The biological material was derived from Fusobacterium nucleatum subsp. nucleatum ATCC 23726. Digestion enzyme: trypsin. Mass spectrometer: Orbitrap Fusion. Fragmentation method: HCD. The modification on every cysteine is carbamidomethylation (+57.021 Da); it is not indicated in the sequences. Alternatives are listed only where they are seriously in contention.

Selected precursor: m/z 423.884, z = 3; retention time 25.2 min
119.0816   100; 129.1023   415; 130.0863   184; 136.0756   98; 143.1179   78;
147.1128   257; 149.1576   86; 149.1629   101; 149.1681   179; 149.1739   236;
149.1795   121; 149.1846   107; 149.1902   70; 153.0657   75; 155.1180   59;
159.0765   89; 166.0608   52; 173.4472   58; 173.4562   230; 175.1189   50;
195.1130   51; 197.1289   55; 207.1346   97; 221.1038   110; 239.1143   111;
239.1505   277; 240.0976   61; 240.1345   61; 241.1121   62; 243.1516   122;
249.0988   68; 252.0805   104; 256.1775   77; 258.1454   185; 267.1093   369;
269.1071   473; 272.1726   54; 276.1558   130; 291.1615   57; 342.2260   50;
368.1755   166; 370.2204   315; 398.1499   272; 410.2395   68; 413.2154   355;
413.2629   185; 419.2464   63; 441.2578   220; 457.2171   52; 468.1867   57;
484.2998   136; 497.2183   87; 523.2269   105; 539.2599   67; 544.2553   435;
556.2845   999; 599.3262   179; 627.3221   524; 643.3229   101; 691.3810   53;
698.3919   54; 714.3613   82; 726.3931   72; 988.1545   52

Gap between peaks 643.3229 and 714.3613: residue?
The gap comes to 71.0384. The residue that fits is alanine (A), residue mass 71.0371.

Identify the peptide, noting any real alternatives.
VRNAN[Deamidated]AVMHEK, probability 0.99

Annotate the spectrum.
| m/z | ion |
|---|---|
| 556.28 | b5 |
| 627.32 | b6 |
| 269.11 | int(MH) |
| 544.26 | y4 |
| 129.10 | y1-H2O |
| 267.11 | int(HE) |
| 413.22 | y3 |
| 370.22 | b3 |
| 239.15 | b2-NH3 |
| 398.15 | int(MHE) |
| 147.11 | y1 |
| 441.26 | b4 |
| 258.15 | y2-H2O |
| 413.26 | a4 |
| 130.09 | y1-NH3 |
| 599.33 | a6 |
| 368.18 | int(VMH) |
| 276.16 | y2 |
| 239.11 | int(HE-CO) |
| 643.32 | y5 |
| 497.22 | int(VMHE) |
| 714.36 | y6 |
| 256.18 | b2 |
| 726.39 | b7 |
| 249.10 | int(HE-H2O) |
| 539.26 | b5-NH3 |
| 241.11 | int(MH-CO) |
| 698.39 | a7 |
| 457.22 | int(RNAN[Deamidated]) |
| 342.23 | a3 |

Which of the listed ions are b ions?
b2, b3, b4, b5, b6 and b7.

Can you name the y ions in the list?
y1, y2, y3, y4, y5 and y6.